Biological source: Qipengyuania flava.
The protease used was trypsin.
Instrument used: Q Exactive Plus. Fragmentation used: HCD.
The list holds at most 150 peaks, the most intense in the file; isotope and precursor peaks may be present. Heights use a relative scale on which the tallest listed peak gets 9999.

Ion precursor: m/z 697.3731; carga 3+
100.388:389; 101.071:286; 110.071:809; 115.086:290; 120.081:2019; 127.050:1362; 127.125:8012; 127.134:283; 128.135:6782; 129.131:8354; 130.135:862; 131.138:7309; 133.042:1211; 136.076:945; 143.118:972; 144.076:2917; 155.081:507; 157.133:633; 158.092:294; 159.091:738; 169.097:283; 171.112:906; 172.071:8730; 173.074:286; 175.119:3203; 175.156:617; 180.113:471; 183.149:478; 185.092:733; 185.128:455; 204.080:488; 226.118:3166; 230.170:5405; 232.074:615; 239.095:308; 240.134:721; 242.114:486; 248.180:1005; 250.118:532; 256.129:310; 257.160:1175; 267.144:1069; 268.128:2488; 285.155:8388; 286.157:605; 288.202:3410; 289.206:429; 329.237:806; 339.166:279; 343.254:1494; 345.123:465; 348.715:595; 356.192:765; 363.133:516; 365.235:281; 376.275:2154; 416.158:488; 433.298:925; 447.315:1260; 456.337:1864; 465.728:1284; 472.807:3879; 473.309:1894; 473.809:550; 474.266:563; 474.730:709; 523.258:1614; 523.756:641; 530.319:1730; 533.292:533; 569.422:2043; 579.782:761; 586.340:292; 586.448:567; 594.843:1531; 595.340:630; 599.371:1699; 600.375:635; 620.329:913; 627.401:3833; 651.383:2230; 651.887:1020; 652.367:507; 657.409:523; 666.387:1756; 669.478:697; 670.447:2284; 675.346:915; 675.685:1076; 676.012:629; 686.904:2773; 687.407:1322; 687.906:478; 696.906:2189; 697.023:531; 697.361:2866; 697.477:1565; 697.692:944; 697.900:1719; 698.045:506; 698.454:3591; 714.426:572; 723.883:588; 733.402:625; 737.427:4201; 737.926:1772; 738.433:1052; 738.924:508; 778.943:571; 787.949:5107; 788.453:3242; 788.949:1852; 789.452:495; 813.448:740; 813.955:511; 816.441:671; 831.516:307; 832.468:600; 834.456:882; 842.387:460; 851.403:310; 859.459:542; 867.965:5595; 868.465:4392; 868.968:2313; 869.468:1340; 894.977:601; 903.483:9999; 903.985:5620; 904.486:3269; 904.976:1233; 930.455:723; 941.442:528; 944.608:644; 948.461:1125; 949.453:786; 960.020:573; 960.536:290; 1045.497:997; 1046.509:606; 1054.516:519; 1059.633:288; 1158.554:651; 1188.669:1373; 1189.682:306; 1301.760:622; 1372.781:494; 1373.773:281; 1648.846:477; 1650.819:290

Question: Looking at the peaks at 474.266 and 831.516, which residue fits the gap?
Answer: The interval measures 357.250 and matches lysine (K) with a TMT 6/10/11-plex tag, residue mass 357.258.

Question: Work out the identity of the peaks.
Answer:
175.119 → y1 +R
288.202 → y2 +I
474.266 → y4 +GE
831.516 → y5 +K(tmt)
944.608 → y6 +L
472.807 → y6^2
1059.633 → y7 +D
530.319 → y7^2
1188.669 → y8 +E
594.843 → y8^2
1301.760 → y9 +I
651.383 → y9^2
686.904 → y10^2 +A
737.427 → y11^2 +T
787.949 → y12^2 +T
867.965 → y13^2 +C(cam)
903.483 → y14^2 +A
960.020 → y15^2 +L
172.071 → b2 +NG
285.155 → b3 +L
356.192 → b4 +A
158.092 → y1-17
778.943 → y12-18^2
894.977 → y14-17^2
267.144 → b3-18
268.128 → b3-17
339.166 → b4-17
144.076 → a2
257.160 → a3
143.118 → internal GL-28
157.133 → internal LA-28
171.112 → internal GL
185.128 → internal LA
204.080 → internal AC(cam)-28
232.074 → internal AC(cam)
345.123 → internal C(cam)TT-18
363.133 → internal C(cam)TT
657.409 → internal LK(tmt)GE
133.042 → immonium C(cam)
230.170 → intact tag
127.125 → reporter
127.134 → reporter
128.135 → reporter
129.131 → reporter
130.135 → reporter
131.138 → reporter
173.074 → b2+i
286.157 → b3+i
289.206 → y2+i
473.309 → y6^2+i
473.809 → y6^2+2i
595.340 → y8^2+i
651.887 → y9^2+i
687.407 → y10^2+i
687.906 → y10^2+2i
737.926 → y11^2+i
738.433 → y11^2+2i
788.453 → y12^2+i
788.949 → y12^2+2i
789.452 → y12^2+3i
868.465 → y13^2+i
868.968 → y13^2+2i
869.468 → y13^2+3i
903.985 → y14^2+i
904.486 → y14^2+2i
1189.682 → y8+i

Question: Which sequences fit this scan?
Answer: NGLAC(cam)TTAIEDLK(tmt)GEIR
Match confidence: very high

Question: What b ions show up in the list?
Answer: b2, b3 and b4.

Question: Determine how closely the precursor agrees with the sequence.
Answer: The deviation from the calculated m/z of 697.3753 is -3.1 ppm.

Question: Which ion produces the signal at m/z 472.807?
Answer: The peak at m/z 472.807 is assigned to y6^2, which represents the last 6 residues (LKGEIR), charge 2+.

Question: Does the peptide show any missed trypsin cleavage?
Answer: Yes; the enzyme missed 1, after K13.